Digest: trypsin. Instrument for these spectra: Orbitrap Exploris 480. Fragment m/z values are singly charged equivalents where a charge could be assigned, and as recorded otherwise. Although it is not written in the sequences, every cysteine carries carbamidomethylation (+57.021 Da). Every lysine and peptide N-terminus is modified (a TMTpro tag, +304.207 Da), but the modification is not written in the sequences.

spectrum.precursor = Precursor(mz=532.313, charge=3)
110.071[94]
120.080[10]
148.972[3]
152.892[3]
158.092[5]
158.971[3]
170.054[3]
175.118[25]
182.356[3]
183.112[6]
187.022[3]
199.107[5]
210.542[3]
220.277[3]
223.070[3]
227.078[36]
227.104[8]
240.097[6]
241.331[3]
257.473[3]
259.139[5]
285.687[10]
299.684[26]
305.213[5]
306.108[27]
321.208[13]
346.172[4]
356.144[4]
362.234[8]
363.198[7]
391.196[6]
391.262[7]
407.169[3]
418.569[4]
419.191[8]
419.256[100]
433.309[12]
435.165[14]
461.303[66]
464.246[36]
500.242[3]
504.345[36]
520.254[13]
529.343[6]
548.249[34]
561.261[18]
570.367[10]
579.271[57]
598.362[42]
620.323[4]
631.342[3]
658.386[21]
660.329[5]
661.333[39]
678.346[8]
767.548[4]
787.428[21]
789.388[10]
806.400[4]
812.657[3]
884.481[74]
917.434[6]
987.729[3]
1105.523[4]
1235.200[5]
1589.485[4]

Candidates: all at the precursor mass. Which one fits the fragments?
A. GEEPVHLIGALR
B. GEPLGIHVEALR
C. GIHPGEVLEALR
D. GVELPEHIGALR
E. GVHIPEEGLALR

Result: E, GVHIPEEGLALR. Count the b and y ions that match: 4 for A, 3 for B, 2 for C, 4 for D and 9 for E.

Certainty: 99%
Ions assigned: 110.07: imm H, 158.09: y1-NH3, 175.12: y1, 299.68: b3^2, 305.21: tag ion, 356.14: internal-PEE, 362.23: b1, 433.31: a2, 461.30: b2, 529.34: y5, 570.37: a3, 598.36: b3, 658.39: y6, 787.43: y7, 884.48: y8